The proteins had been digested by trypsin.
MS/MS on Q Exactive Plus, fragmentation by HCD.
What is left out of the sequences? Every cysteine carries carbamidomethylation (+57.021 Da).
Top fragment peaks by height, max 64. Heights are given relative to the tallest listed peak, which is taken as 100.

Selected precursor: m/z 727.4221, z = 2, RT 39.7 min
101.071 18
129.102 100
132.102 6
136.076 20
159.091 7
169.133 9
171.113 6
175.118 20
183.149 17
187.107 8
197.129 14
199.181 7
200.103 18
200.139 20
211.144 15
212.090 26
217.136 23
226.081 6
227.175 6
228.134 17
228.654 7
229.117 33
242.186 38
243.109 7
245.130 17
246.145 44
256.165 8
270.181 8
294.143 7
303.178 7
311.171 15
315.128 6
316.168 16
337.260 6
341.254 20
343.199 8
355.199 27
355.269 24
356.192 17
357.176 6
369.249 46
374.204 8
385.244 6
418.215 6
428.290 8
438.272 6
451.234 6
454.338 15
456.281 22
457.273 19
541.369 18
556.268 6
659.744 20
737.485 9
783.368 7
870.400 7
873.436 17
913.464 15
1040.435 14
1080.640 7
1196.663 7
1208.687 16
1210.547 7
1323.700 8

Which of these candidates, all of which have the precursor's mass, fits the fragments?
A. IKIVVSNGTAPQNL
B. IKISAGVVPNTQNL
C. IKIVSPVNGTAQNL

Answer: C
Series b and y, matched ions: 8 for A, 7 for B and 12 for C.

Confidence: very high
Fragment matches: 101.071 = immonium Q, 132.102 = y1, 228.134 = y2-H2O, 229.117 = y2-NH3, 242.186 = b2, 246.145 = y2, 311.171 = internal PVN, 337.260 = b3-H2O, 341.254 = internal KIV, 355.269 = b3, 356.192 = y3-H2O, 357.176 = y3-NH3, 369.249 = b7²⁺, 374.204 = y3, 454.338 = b4, 541.369 = b5, 737.485 = b7, 913.464 = y9, 1080.640 = b11, 1208.687 = b12